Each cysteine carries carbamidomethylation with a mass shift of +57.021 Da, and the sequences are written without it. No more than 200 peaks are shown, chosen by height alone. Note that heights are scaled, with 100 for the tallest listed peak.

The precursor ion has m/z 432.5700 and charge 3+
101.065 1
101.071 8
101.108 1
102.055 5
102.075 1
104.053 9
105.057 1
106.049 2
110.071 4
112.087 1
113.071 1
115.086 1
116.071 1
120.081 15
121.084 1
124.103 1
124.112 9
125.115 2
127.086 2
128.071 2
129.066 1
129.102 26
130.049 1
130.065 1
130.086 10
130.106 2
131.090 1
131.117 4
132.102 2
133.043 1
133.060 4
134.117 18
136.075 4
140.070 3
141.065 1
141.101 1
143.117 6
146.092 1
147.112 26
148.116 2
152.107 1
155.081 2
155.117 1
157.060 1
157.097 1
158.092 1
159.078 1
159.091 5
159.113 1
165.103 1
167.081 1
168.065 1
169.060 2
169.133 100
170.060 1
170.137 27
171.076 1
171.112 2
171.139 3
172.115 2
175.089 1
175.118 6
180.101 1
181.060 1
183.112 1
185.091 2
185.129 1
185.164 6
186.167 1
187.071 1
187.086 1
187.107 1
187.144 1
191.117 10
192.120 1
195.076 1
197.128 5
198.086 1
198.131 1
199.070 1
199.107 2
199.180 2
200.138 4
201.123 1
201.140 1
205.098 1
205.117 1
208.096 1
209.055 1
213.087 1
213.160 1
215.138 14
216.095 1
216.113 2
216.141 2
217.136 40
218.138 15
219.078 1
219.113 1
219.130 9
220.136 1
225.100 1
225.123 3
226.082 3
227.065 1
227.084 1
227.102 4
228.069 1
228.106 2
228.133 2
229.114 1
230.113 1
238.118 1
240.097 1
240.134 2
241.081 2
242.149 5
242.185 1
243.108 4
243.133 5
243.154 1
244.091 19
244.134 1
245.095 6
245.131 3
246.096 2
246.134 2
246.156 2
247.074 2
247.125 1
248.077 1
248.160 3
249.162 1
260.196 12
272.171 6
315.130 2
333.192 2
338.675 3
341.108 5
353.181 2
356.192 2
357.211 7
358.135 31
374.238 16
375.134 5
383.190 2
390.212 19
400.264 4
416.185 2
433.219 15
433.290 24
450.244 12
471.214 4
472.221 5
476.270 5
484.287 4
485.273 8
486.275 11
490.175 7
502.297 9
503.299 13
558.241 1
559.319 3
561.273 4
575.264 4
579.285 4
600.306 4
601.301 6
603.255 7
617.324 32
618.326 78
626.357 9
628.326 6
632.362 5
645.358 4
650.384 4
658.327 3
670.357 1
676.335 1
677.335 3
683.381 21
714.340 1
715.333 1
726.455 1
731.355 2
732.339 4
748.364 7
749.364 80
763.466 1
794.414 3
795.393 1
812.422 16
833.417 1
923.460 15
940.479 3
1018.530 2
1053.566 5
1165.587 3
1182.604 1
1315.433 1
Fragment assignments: y1 (175.118); y2 (272.171); y3 (400.264); y5 (626.357); y6 (683.381); y7 (812.422); y8 (940.479); y9 (1053.566); y10 (1182.604); b2 (243.133); y1-NH3 (158.092); y6-H2O++ (333.192); y7-H2O (794.414); y7-NH3 (795.393); y8-NH3 (923.460); y10-NH3 (1165.587); b2-H2O (225.123); a2 (215.138); imm(Q) (101.071); imm(K) (101.108); imm(E) (102.055); imm(R-NH3) (112.087); imm(Q) 13C (102.075); a2 13C (216.141); b2 13C (244.134)
Leading candidate: LELQEGPEKPR
P(correct): 90%
Modifications: none | Chemical formula: C56H94N16O19 | Mass error: +0.0 ppm | Intensity explained: 12% | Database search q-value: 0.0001 | Source protein: Docking protein 2 (DOK2, O60496) | Residues: 41-51 | Protein's organism: Homo sapiens | Order not shown by the fragments: P7-E8

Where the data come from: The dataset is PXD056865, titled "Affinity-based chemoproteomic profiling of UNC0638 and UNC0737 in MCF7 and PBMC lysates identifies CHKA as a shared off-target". Derived from Homo sapiens. Affinity-based chemoproteomics was used to find protein targets of the G9a/GLP inhibitor UNC0638 and its inactive control UNC0737. A biotinylated UNC0638 analogue on streptavidin beads enriched binders from MCF7 or PBMC lysates pre-incubated with DMSO, UNC0638 or UNC0737 as competitors. Sample conditions: strain: peripheral blood mononuclear cells; material: whole cell lysate; extract: affinity pull-down on immobilised UNC0965 (biotinylated UNC0638). Enzyme used for proteolysis: trypsin. The experiment used Q Exactive as its mass spectrometer. Where isotope peaks gave a fragment's charge, it was converted to its singly charged m/z.